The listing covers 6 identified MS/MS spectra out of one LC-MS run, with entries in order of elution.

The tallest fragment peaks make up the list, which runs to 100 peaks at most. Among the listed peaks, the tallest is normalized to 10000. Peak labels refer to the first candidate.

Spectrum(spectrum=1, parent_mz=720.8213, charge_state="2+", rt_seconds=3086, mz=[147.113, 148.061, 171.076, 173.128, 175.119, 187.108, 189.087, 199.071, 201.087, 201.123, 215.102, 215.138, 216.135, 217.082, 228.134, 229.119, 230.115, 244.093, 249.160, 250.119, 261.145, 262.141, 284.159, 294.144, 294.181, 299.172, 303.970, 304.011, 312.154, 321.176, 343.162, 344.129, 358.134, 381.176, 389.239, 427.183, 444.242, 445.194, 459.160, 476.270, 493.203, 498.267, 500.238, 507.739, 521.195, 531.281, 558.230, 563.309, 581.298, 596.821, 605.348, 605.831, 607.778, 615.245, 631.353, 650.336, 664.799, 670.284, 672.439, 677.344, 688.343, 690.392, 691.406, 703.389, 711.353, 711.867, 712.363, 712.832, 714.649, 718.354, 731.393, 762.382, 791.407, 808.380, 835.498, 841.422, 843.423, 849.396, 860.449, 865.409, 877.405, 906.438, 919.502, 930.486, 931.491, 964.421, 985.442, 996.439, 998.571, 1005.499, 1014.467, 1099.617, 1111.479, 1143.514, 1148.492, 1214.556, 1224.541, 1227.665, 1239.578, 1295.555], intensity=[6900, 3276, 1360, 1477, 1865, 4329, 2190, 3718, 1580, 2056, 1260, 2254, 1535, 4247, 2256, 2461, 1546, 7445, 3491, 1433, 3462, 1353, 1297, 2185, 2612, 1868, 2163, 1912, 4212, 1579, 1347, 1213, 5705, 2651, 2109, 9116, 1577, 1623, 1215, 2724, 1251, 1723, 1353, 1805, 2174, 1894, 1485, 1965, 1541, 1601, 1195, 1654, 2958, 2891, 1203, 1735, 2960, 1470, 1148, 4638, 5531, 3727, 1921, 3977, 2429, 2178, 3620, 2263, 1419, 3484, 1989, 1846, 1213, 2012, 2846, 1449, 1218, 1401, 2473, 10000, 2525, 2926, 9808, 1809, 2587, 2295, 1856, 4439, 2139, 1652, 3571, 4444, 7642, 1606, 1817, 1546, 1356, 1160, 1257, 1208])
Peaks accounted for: {"y1 +E": 148.061, "y2 +I": 261.145, "y3 +K": 389.239, "y4 +S": 476.270, "y5 +S": 563.309, "y6 +N": 677.344, "y7 +M": 808.380, "y8 +G": 865.409, "y9 +M": 996.439, "y10 +D": 1111.479, "y11 +I": 1224.541, "b2 +ES": 217.082, "b4 +ID": 445.194, "b2-H2O": 199.071, "b3-H2O": 312.154, "b4-H2O": 427.183, "b5-H2O": 558.230, "b6-H2O": 615.245, "a2": 189.087}
Top candidate: ESIDMGMNSSKIE (prob. 99%)
PTMs: none
Calculated monoisotopic mass: 1439.6272 Da
Protein match: Adrenodoxin, mitochondrial (FDX1, P00257)
Protein positions: 174-186

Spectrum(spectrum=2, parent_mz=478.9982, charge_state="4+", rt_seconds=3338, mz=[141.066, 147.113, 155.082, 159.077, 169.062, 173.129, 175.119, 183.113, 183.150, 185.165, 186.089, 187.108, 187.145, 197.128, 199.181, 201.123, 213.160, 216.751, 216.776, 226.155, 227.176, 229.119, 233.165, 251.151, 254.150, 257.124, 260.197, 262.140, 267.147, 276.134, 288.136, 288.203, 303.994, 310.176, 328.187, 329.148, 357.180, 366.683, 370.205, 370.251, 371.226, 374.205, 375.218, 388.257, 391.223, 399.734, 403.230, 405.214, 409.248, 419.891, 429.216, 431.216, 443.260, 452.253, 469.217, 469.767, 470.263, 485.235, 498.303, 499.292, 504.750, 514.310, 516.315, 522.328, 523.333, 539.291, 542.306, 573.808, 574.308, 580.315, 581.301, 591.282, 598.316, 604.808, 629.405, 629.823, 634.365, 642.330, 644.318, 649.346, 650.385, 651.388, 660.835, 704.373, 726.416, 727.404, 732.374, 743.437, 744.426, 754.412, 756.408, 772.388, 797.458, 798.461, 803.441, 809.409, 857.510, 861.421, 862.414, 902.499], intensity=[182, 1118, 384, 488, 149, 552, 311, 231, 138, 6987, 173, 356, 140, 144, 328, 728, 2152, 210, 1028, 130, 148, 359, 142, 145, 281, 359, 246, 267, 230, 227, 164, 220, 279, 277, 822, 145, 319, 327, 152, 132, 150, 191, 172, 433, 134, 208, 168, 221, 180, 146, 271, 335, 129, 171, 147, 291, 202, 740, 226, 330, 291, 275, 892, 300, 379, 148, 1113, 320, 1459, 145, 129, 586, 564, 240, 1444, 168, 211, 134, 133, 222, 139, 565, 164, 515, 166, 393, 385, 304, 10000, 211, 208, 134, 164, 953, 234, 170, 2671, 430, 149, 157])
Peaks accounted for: {"y1 +K": 147.113, "y5": 649.346, "y7 +PD": 861.421, "y7^2+": 431.216, "y8^2+ +F": 504.750, "y10^2+ +SL": 604.808, "b4": 429.216, "b5 +L": 542.306, "a5": 514.310}
Top candidate: RQGSLYSLFPDHHVEK (prob. 90%)
PTMs: none
Calculated monoisotopic mass: 1911.9591 Da
Protein match: Regucalcin (RGN, Q9TTJ5)
Protein positions: 130-145

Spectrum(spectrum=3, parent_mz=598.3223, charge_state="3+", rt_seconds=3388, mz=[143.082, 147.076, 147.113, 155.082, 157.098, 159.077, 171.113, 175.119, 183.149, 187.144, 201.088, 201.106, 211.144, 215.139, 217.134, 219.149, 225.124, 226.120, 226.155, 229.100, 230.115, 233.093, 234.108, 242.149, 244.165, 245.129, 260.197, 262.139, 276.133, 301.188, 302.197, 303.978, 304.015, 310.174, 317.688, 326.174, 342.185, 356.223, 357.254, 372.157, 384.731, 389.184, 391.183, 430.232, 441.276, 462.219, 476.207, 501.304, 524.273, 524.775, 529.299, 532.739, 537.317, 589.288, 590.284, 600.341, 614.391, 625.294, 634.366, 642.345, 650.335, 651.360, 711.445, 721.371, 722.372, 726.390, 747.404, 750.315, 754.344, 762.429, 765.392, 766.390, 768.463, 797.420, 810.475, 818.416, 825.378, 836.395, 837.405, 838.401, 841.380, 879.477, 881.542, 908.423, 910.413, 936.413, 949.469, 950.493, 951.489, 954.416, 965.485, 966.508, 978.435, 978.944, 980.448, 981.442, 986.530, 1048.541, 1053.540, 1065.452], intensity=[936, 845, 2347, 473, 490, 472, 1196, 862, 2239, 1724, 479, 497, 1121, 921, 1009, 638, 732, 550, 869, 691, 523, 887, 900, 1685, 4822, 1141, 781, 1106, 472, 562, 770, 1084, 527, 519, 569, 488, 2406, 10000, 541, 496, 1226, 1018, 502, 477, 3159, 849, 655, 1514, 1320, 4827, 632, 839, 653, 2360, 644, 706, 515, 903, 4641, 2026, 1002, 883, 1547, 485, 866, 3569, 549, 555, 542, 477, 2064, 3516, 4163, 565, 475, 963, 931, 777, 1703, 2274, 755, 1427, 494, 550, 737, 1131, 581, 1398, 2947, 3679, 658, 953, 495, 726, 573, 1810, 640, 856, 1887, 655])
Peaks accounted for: {"y1 +R": 175.119, "y5": 537.317, "y6 +P": 634.366, "y6^2+": 317.688, "y7 +Q": 762.429, "y9 +SH": 986.530, "y12^2+ +PSI": 642.345, "y14^2+ +PA": 726.390, "b2 +MP": 229.100, "b3 +L": 342.185, "a2": 201.106}
Top candidate: MPLPAPSISHQPPPAPR (prob. 90%)
PTMs: none
Calculated monoisotopic mass: 1791.9454 Da
Protein match: YLP motif-containing protein 1 (YLPM1, E1BGC5)
Protein positions: 1792-1808

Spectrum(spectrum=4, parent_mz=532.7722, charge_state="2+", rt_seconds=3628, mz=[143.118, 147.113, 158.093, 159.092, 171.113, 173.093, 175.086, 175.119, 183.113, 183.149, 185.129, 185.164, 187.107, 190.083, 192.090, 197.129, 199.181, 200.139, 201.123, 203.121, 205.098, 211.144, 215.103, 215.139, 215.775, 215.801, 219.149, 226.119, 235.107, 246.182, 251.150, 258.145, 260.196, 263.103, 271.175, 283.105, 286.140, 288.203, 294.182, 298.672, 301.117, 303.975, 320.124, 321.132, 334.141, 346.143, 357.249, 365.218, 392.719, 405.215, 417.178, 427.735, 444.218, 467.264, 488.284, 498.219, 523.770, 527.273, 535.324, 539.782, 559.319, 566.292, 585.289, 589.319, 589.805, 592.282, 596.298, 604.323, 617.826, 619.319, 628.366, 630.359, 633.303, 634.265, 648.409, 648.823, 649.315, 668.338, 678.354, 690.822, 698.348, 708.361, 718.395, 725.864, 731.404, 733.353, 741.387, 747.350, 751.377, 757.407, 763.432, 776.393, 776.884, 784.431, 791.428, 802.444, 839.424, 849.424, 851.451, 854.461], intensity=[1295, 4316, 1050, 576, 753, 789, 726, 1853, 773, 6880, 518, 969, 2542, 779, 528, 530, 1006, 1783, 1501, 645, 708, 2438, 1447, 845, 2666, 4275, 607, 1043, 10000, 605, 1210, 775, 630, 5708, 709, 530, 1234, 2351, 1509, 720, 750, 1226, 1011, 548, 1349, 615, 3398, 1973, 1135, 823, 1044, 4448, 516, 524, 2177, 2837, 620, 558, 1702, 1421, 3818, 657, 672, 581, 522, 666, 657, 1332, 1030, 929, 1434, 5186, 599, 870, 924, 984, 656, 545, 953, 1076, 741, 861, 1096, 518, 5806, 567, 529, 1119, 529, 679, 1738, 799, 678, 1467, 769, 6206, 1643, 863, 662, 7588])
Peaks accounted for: {"y1 +R": 175.119, "y2 +L": 288.203, "y4 +AE": 488.284, "y5 +A": 559.319, "y6 +A": 630.359, "y7 +T": 731.404, "y8 +A": 802.444, "b2 +DF": 263.103, "b3 +A": 334.141, "y1-NH3": 158.093, "y2-NH3": 271.175, "y8-H2O": 784.431, "y8-H2O^2+": 392.719, "b4-H2O": 417.178, "a2": 235.107, "parent-H2O^2+": 523.770}
Top candidate: DFATAAAELR (prob. 99%)
PTMs: none
Calculated monoisotopic mass: 1063.5298 Da
Protein match: Immunoglobulin superfamily DCC subclass member 4 (IGDCC4, F1MGX7)
Protein positions: 321-330

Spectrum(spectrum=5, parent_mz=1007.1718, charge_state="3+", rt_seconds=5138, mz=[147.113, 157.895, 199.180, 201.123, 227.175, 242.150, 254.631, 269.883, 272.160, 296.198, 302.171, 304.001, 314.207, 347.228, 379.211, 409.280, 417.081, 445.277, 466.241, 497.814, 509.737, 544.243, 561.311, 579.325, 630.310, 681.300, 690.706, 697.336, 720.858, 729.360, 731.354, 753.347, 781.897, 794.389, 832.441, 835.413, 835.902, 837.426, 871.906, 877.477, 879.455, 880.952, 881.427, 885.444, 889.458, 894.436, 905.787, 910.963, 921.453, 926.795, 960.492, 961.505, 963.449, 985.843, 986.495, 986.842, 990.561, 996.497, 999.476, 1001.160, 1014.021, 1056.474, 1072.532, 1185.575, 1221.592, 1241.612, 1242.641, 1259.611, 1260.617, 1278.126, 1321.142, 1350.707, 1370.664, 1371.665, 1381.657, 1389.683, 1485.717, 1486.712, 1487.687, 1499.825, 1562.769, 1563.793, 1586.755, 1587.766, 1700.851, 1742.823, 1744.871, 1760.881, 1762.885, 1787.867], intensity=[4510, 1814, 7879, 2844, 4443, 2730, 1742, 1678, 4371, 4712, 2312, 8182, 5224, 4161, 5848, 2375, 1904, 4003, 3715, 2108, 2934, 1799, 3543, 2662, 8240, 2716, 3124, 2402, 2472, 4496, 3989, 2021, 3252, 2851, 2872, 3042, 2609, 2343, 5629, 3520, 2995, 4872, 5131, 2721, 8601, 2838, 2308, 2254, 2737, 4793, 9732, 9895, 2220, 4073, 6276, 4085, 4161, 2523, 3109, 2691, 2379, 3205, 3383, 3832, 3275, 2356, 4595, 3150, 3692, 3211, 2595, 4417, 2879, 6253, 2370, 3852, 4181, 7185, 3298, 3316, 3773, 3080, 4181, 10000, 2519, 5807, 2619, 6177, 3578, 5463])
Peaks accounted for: {"y1 +K": 147.113, "y4 +GQL": 445.277, "y8": 877.477, "y9 +I": 990.561, "y12 +SC[+57.0215]I": 1350.707, "y14 +PD": 1562.769, "y14^2+": 781.897, "y16 +PT": 1760.881, "y16^2+": 880.952, "y24^2+": 1321.142, "y25^2+ +H": 1389.683, "y25^3+": 926.795, "b2 +IQ": 242.150, "b3 +H": 379.211, "b4 +S": 466.241, "b5 +I": 579.325, "b8 +TAQ": 879.455, "b11 +DHQ": 1259.611, "b11^2+": 630.310, "b13^2+ +PT": 729.360, "b15^2+ +PD": 835.413, "b5-H2O": 561.311, "b11-H2O": 1241.612, "b13-NH3^2+": 720.858, "b25-H2O^2+": 1371.665, "parent-CH4SO^3+": 985.843, "parent-H2O^3+": 1001.160, "internal-IIS-H2O": 296.198, "internal-SIT": 302.171, "internal-IIS": 314.207, "b11 iso1": 1260.617}
Top candidate: IQHSITAQDHQPTPDSC[+57.0215]IISM[+15.9949]VVGQLK (prob. 90%)
PTMs: carbamidomethylation on C17 and oxidation on M21
Calculated monoisotopic mass: 3018.4903 Da
Protein match: Nuclear transport factor 2 (NUTF2, Q32KP9)
Protein positions: 64-90

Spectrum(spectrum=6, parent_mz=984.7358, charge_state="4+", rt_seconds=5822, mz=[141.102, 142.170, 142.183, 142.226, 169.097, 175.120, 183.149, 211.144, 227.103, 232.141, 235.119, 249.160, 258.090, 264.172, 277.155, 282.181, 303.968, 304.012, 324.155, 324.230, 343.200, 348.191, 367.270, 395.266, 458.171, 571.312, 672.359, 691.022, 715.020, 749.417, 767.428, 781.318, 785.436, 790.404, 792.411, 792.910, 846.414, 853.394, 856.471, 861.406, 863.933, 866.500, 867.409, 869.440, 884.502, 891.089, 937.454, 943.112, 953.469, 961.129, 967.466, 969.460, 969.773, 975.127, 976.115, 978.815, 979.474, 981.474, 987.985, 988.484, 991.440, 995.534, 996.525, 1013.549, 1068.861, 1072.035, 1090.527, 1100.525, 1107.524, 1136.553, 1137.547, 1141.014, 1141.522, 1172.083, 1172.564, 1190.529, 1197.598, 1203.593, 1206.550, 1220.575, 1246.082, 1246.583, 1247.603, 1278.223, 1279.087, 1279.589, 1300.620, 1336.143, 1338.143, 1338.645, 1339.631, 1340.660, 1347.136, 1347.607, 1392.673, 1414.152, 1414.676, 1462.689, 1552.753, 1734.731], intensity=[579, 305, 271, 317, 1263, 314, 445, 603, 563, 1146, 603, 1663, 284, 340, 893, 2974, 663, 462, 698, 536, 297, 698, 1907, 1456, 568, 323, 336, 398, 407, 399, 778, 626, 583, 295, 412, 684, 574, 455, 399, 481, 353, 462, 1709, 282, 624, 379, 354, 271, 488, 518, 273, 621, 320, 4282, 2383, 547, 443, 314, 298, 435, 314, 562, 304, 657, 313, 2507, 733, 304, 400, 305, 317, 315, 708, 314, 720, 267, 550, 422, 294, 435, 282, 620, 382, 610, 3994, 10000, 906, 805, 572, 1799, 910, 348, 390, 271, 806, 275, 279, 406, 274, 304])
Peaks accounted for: {"y1 +R": 175.120, "y2 +G": 232.141, "y8": 790.404, "y9 +Y": 953.469, "y10 +H": 1090.527, "y11 +I": 1203.593, "y12 +H": 1340.660, "y16^2+": 863.933, "y17^2+ +F": 937.454, "y18^2+ +T": 987.985, "y20^2+ +PA": 1072.035, "y20^3+": 715.020, "y21^2+ +E": 1136.553, "y22^2+ +A": 1172.083, "y24^2+ +PC[+57.0215]": 1300.620, "y24^3+": 867.409, "y27^3+ +PPE": 975.127, "b3 +TLQ": 343.200, "b5 +VE": 571.312, "b6 +T": 672.359, "b7 +L": 785.436, "b8 +V": 884.502, "b9 +E": 1013.549, "y18-NH3^2+": 979.474, "b7-H2O": 767.428, "b8-H2O": 866.500, "b9-H2O": 995.534, "b9-NH3": 996.525, "b26-H2O^2+": 1414.676, "internal-EPP": 324.155, "internal-EPC[+57.0215]A": 458.171, "y18^2+ iso1": 988.484}
Top candidate: TLQVETLVEPPEPC[+57.0215]AEPATFGDTLHIHYSGSLVDGR (prob. 99%)
PTMs: carbamidomethylation on C14
Calculated monoisotopic mass: 3934.9047 Da
Protein match: Peptidyl-prolyl cis-trans isomerase FKBP11 (FKBP11, Q2YDL5)
Protein positions: 39-74

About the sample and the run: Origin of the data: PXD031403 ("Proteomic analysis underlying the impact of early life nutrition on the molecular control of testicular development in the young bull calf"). Taxonomy: Bos taurus. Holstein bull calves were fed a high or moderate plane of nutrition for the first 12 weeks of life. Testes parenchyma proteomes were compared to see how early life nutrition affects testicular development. Cleaved with trypsin. Peptides were fragmented with HCD and the spectra were recorded on Q Exactive.